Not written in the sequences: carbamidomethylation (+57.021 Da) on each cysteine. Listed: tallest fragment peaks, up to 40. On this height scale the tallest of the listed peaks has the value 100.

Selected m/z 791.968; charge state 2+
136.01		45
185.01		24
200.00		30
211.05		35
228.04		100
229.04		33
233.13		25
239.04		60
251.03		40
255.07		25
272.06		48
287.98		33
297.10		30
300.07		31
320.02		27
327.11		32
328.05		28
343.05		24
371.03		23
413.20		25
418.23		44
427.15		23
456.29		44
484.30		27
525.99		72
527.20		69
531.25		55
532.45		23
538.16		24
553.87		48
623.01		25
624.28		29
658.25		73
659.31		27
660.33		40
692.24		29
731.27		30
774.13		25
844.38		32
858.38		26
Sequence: VQVNNAILAELGITK [99%]
Mods: none
Calculated monoisotopic mass: 1581.9090 Da
Matched intensity: 32%
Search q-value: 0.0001
Observed mass: 1581.921 Da
Peak annotations: 418.23 (y4) | 531.25 (y5) | 660.33 (y6) | 731.27 (y7) | 844.38 (y8) | 228.04 (b2) | 327.11 (b3) | 343.05 (y3-H2O) | 211.05 (b2-NH3) | 538.16 (b5-NH3) | 200.00 (a2) | 413.20 (a4)

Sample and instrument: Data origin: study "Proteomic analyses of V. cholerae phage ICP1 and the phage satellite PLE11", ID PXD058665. The study's record names Vibrio cholerae O1 biovar El Tor str. N16961 and Vibrio phage ICP1_2006_E. Sample details: strain: ICP1_2006_Dha_E deltaCRISPR deltacas2-3; material: purified ICP1 virions; genotype: PLE-negative host; treatment: infection with ICP1_2006_Dha_E deltaCRISPR deltacas2-3 at MOI 2.5. The proteins had been digested by trypsin. Peptides were fragmented with HCD and the spectra were recorded on Orbitrap Fusion Lumos. Fragment tolerance: 0.5 m/z.